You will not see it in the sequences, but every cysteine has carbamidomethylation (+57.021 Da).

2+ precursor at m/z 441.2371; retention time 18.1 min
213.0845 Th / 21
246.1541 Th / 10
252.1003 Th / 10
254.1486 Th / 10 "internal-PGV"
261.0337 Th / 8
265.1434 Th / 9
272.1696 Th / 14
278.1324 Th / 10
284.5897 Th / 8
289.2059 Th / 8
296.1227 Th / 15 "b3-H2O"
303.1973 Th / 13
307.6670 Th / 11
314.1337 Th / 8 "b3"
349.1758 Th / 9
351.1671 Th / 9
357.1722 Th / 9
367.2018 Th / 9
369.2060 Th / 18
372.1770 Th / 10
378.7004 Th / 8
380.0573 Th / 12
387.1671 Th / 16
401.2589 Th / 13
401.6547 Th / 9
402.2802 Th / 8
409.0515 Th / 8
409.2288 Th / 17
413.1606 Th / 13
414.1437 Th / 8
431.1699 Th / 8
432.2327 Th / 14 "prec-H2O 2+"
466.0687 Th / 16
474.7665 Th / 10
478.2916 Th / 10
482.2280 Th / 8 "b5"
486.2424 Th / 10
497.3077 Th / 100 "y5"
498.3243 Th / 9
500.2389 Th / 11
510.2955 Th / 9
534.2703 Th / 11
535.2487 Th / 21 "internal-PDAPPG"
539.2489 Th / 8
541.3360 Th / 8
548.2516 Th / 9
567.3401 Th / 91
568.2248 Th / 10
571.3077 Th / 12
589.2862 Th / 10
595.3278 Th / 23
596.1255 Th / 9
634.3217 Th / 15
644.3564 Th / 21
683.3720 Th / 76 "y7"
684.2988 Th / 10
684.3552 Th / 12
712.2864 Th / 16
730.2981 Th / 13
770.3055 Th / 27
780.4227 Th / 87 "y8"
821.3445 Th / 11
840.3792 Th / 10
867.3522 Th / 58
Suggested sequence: TPDAPPGVK
P(correct): 99%
Error: -6.6 ppm; Backbone bonds with an ion: 5 of 8; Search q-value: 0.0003; Species: Caulobacter vibrioides; Observed mass: 880.460 Da; Order not shown by the fragments: P6-K9

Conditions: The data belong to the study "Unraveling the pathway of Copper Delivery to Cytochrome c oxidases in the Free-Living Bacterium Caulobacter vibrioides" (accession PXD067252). Taxon: Caulobacter vibrioides NA1000. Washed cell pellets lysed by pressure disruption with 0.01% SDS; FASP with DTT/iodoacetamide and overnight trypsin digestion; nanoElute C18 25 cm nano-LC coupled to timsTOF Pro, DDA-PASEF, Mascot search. Sample conditions: strain: NA1000; material: whole cells. Digestion enzyme: trypsin. The instrument in this experiment was timsTOF Pro.